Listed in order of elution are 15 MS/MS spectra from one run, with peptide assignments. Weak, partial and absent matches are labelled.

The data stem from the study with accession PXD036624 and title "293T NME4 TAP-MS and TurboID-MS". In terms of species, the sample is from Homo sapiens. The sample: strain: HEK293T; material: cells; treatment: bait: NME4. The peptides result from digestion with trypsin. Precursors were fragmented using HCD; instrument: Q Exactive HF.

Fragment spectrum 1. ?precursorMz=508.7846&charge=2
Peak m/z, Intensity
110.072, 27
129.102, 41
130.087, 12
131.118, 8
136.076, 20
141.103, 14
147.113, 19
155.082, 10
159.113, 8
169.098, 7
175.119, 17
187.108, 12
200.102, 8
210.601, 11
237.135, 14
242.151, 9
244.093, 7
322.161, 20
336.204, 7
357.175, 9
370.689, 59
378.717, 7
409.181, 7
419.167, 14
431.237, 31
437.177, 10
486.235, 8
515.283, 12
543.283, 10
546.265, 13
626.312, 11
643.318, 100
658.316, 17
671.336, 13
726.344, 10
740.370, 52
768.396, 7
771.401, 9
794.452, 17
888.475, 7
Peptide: KEEVGVEVK (probable)
Precursor error: -0.3 ppm
Explained intensity: 16%
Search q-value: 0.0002
Ion assignments:
| m/z | ion |
|---|---|
| 147.113 | y(1) |
| 888.475 | y(8) |
| 543.283 | b(5) |
| 771.401 | b(7) |
| 129.102 | y(1)-H2O |
| 130.087 | y(1)-NH3 |
| 515.283 | a(5) |

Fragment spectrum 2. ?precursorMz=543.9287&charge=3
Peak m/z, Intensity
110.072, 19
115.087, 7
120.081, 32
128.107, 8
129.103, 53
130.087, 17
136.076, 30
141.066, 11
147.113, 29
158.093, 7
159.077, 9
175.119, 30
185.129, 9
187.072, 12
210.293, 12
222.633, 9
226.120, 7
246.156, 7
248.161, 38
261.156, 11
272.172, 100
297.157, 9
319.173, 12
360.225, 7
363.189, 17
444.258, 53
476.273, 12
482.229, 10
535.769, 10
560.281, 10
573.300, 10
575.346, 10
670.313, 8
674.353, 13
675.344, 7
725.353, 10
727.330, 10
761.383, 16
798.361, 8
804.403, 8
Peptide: EPAQTEAAASTEPATR (probable)
Precursor error: +0.0 ppm
Explained intensity: 24%
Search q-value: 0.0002
Ion assignments:
| m/z | ion |
|---|---|
| 175.119 | y(1) |
| 444.258 | y(4) |
| 222.633 | y(4)++ |
| 573.300 | y(5) |
| 674.353 | y(6) |
| 761.383 | y(7) |
| 727.330 | b(7) |
| 798.361 | b(8) |
| 158.093 | y(1)-NH3 |
| 297.157 | internal-PAQ |

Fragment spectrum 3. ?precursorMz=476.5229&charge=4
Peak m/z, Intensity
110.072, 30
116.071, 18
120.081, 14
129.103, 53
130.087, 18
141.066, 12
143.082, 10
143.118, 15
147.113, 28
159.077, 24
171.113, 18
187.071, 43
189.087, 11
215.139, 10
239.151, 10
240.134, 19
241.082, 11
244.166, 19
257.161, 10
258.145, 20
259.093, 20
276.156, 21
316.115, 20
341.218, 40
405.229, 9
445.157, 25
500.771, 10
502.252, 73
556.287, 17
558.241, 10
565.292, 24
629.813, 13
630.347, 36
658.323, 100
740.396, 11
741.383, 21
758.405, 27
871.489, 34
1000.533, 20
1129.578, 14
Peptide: STLEQKPSKPAAPQVPPK (uncertain)
Ion assignments:
| m/z | ion |
|---|---|
| 147.113 | y(1) |
| 244.166 | y(2) |
| 341.218 | y(3) |
| 171.113 | y(3)++ |
| 189.087 | b(2) |
| 129.103 | y(1)-H2O |
| 130.087 | y(1)-NH3 |

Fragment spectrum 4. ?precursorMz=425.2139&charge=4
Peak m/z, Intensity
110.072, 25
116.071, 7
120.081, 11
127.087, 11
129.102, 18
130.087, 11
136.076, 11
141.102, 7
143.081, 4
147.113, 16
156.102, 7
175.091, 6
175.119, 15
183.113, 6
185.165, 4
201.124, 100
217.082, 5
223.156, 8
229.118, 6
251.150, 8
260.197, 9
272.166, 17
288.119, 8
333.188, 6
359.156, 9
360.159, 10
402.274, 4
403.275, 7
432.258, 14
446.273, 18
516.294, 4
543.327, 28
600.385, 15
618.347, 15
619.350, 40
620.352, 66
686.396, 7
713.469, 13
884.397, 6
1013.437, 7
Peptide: AMIGHTDSAEAAPGTIR (probable)
Precursor error: +3.7 ppm
Explained intensity: 24%
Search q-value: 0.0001
Ion assignments:
| m/z | ion |
|---|---|
| 175.119 | y(1) |
| 446.273 | y(4) |
| 543.327 | y(5) |
| 272.166 | y(5)++ |
| 884.397 | b(9) |
| 1013.437 | b(10) |
| 175.091 | a(2) |
| 288.119 | internal-SAE |
| 359.156 | internal-SAEA |
| 110.072 | imm. H |

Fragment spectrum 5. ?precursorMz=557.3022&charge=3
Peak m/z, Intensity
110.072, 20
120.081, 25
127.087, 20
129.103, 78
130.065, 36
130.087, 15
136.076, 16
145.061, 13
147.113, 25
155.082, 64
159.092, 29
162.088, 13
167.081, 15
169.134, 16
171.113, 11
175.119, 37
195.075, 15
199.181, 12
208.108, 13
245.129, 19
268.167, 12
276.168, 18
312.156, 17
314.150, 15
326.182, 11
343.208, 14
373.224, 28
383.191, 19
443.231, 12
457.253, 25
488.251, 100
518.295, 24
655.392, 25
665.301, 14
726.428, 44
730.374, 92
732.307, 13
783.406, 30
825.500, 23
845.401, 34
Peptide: SKEDGQSIVAVVNPAR (probable)
Precursor error: +3.2 ppm
Explained intensity: 21%
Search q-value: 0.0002
Ion assignments:
| m/z | ion |
|---|---|
| 175.119 | y(1) |
| 343.208 | y(3) |
| 457.253 | y(4) |
| 655.392 | y(6) |
| 726.428 | y(7) |
| 825.500 | y(8) |
| 732.307 | b(7) |
| 845.401 | b(8) |
| 326.182 | y(3)-NH3 |

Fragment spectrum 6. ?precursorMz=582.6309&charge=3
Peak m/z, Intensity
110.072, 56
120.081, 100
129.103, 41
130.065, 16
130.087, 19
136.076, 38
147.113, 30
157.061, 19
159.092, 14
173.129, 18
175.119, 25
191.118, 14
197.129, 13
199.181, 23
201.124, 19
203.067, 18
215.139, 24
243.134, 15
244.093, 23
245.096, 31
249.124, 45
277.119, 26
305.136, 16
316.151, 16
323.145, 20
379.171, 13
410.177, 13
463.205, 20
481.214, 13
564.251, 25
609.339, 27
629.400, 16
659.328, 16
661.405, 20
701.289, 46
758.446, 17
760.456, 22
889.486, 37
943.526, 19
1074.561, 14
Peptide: SDLIDQMNASGPIKEK (probable)
Precursor error: +2.5 ppm
Explained intensity: 19%
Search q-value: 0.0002
Ion assignments:
| m/z | ion |
|---|---|
| 147.113 | y(1) |
| 758.446 | y(7) |
| 943.526 | y(9) |
| 1074.561 | y(10) |
| 659.328 | y(12)++ |
| 203.067 | b(2) |
| 316.151 | b(3) |
| 129.103 | y(1)-H2O |
| 130.087 | y(1)-NH3 |

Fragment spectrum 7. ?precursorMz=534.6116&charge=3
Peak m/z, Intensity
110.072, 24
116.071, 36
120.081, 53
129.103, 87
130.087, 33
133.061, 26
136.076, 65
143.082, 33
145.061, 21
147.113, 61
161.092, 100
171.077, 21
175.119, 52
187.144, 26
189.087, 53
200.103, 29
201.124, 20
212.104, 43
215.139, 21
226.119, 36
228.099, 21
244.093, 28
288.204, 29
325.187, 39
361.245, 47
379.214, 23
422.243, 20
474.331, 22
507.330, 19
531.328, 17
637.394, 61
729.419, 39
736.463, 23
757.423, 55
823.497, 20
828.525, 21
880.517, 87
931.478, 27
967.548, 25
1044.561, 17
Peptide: GGMGAALLSDPDKIEK (probable)
Precursor error: -0.1 ppm
Explained intensity: 18%
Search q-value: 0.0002
Ion assignments:
| m/z | ion |
|---|---|
| 147.113 | y(1) |
| 729.419 | y(6) |
| 931.478 | y(8) |
| 1044.561 | y(9) |
| 129.103 | y(1)-H2O |
| 130.087 | y(1)-NH3 |

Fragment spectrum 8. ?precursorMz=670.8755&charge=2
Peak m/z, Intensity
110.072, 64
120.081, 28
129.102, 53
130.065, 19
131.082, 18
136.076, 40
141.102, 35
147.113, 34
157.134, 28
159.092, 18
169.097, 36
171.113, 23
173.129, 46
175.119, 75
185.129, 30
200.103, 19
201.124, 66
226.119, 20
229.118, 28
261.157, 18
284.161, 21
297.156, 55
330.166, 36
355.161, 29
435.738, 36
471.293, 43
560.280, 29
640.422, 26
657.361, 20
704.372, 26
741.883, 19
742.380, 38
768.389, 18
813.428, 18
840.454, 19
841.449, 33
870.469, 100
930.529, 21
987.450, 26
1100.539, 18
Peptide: SLELIQGEPLNK (secure)
Precursor error: +1.3 ppm
Explained intensity: 33%
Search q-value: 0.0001
Ion assignments:
| m/z | ion |
|---|---|
| 147.113 | y(1) |
| 261.157 | y(2) |
| 471.293 | y(4) |
| 657.361 | y(6) |
| 201.124 | b(2) |
| 330.166 | b(3) |
| 870.469 | b(8) |
| 129.102 | y(1)-H2O |
| 768.389 | y(7)-NH3 |
| 173.129 | a(2) |

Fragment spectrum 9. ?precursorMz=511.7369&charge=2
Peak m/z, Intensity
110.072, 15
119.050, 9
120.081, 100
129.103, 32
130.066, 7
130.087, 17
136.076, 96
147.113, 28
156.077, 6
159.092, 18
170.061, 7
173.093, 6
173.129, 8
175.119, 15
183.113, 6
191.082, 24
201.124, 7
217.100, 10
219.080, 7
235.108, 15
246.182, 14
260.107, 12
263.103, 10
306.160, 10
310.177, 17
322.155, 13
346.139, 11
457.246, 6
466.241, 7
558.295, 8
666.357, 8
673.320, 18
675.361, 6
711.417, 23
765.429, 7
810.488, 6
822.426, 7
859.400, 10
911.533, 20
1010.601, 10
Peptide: YWDTFYK (secure)
Precursor error: +4.6 ppm
Explained intensity: 55%
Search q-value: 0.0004
Ion assignments:
| m/z | ion |
|---|---|
| 147.113 | y(1) |
| 310.177 | y(2) |
| 457.246 | y(3) |
| 558.295 | y(4) |
| 673.320 | y(5) |
| 859.400 | y(6) |
| 129.103 | y(1)-H2O |
| 130.087 | y(1)-NH3 |
| 322.155 | a(2) |
| 120.081 | imm. F |
| 136.076 | imm. Y |
| 159.092 | imm. W |
Further peaks fit a co-eluting peptide: FDMQVTVPRPDVK/3 at m/z 511.27, with y(2) 246.182, b(2) 263.103, y(6) 711.417, y(7) 810.488, y(8) 911.533, y(9) 1010.601

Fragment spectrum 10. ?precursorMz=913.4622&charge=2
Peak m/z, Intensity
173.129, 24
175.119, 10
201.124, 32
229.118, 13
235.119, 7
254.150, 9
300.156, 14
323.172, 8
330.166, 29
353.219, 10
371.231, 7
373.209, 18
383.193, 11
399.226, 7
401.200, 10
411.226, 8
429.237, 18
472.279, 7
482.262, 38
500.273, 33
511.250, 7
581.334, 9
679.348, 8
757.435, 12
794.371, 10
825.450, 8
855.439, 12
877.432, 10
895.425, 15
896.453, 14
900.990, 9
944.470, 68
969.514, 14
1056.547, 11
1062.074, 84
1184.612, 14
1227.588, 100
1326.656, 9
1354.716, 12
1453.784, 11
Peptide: TVEVAVPADPANLDSEAK (probable)
Precursor error: -0.4 ppm
Explained intensity: 57%
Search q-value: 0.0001
Ion assignments:
| m/z | ion |
|---|---|
| 944.470 | y(9) |
| 1227.588 | y(12) |
| 1326.656 | y(13) |
| 201.124 | b(2) |
| 330.166 | b(3) |
| 429.237 | b(4) |
| 500.273 | b(5) |
| 411.226 | b(4)-H2O |
| 482.262 | b(5)-H2O |
| 581.334 | b(6)-H2O |
| 173.129 | a(2) |
| 472.279 | a(5) |
| 229.118 | internal-VE |
| 300.156 | internal-EVA |
| 383.193 | internal-VPAD |
| 399.226 | internal-VEVA |
| 511.250 | internal-PANLD |

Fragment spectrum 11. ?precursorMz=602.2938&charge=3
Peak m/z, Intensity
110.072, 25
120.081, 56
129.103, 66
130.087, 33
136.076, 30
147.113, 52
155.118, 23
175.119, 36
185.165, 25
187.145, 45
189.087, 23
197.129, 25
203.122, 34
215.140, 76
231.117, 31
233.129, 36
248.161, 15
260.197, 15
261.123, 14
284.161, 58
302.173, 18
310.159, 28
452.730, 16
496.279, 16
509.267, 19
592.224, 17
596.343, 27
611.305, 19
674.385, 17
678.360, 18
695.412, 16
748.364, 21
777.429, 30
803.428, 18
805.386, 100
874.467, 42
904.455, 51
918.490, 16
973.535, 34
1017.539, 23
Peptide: EIPYSEDFEVSSFKK (uncertain)
Ion assignments:
| m/z | ion |
|---|---|
| 147.113 | y(1) |
| 596.343 | y(5) |
| 695.412 | y(6) |
| 129.103 | y(1)-H2O |
| 130.087 | y(1)-NH3 |
| 215.140 | a(2) |
| 592.224 | internal-PYSED |
| 120.081 | imm. F |
| 136.076 | imm. Y |
Further peaks fit a co-eluting peptide: VMVAEALDISR/2 at m/z 602.32, with y(1) 175.119, b(2) 231.117, y(6) 674.385, y(7) 803.428, y(8) 874.467, y(9) 973.535

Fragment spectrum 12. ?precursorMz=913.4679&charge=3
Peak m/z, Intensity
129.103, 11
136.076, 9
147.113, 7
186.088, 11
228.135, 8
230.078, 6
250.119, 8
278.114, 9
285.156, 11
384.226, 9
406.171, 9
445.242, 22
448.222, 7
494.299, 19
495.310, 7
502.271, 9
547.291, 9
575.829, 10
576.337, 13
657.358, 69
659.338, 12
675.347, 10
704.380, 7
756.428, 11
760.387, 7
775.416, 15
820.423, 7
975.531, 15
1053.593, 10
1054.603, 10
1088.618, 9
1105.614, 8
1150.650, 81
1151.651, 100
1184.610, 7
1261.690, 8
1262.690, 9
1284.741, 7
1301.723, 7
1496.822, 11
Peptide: ANSGLSM[Oxidation]ESIHVPDPVISIAMKPSNK (probable)
Precursor error: +1.5 ppm
Explained intensity: 19%
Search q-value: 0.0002
Ion assignments:
| m/z | ion |
|---|---|
| 147.113 | y(1) |
| 445.242 | y(4) |
| 704.380 | y(6) |
| 775.416 | y(7) |
| 975.531 | y(9) |
| 1088.618 | y(10) |
| 1284.741 | y(12) |
| 1496.822 | y(14) |
| 186.088 | b(2) |
| 129.103 | y(1)-H2O |

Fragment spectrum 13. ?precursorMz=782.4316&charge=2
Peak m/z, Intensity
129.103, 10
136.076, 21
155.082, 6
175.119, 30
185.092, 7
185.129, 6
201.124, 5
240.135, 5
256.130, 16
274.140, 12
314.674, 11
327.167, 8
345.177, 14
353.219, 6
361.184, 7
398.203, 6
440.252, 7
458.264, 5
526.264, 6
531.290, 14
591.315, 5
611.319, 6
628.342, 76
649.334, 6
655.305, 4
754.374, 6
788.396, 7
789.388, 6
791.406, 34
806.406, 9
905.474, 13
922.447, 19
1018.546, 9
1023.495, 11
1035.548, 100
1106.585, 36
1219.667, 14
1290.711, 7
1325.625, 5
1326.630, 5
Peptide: SSVALAPALVETYSR (probable)
Precursor error: +11.6 ppm
Explained intensity: 52%
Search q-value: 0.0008
Ion assignments:
| m/z | ion |
|---|---|
| 175.119 | y(1) |
| 526.264 | y(4) |
| 655.305 | y(5) |
| 754.374 | y(6) |
| 1035.548 | y(9) |
| 1106.585 | y(10) |
| 1219.667 | y(11) |
| 1290.711 | y(12) |
| 274.140 | b(3) |
| 345.177 | b(4) |
| 458.264 | b(5) |
| 256.130 | b(3)-H2O |
| 327.167 | b(4)-H2O |
| 440.252 | b(5)-H2O |
| 185.129 | internal-AL |
| 240.135 | internal-APA |
| 353.219 | internal-ALAP |
| 136.076 | imm. Y |

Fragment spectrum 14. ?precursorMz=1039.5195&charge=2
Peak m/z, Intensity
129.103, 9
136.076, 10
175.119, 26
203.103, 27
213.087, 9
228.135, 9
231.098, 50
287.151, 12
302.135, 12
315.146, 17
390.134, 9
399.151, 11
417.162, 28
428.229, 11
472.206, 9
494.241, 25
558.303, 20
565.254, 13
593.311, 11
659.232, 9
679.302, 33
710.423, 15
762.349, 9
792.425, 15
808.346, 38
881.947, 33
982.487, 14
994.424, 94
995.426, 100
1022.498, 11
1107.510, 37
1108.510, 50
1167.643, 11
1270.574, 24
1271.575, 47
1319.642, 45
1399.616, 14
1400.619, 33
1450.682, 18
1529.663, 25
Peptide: QWLTVMPAEETPHPWQK (probable)
Precursor error: +7.4 ppm
Explained intensity: 16%
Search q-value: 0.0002
Ion assignments:
| m/z | ion |
|---|---|
| 558.303 | y(4) |
| 792.425 | y(6) |
| 1022.498 | y(8) |
| 1319.642 | y(11) |
| 1450.682 | y(12) |
| 315.146 | b(2) |
| 428.229 | b(3) |
| 129.103 | y(1)-H2O |
| 287.151 | a(2) |
Further peaks fit a co-eluting peptide: TEADMEEYIWENSSSER/2 at m/z 1038.43, with y(1) 175.119, b(2) 231.098, b(3) 302.135, b(4) 417.162, y(6) 679.302, y(7) 808.346, y(8) 994.424, y(9) 1107.510, y(10) 1270.574, y(11) 1399.616

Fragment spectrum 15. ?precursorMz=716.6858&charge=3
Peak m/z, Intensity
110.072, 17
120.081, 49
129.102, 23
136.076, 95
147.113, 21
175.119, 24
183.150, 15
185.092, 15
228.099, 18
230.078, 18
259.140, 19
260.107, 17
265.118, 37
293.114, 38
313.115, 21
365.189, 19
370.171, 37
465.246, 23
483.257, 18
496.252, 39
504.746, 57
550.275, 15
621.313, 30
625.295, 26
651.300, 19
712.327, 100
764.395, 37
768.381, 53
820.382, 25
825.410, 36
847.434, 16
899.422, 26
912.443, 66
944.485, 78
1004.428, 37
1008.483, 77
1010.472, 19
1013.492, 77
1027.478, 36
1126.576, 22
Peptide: LNHNAAFMQIPM[Oxidation]GLEGNFK (secure)
Precursor error: +3.0 ppm
Explained intensity: 39%
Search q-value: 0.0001
Ion assignments:
| m/z | ion |
|---|---|
| 147.113 | y(1) |
| 465.246 | y(4) |
| 764.395 | y(7) |
| 1008.483 | y(9) |
| 504.746 | y(9)++ |
| 550.275 | b(5) |
| 621.313 | b(6) |
| 768.381 | b(7) |
| 899.422 | b(8) |
| 1027.478 | b(9) |
| 129.102 | y(1)-H2O |
| 847.434 | y(8)-CH4SO |
| 944.485 | y(9)-CH4SO |
| 110.072 | imm. H |
| 120.081 | imm. F |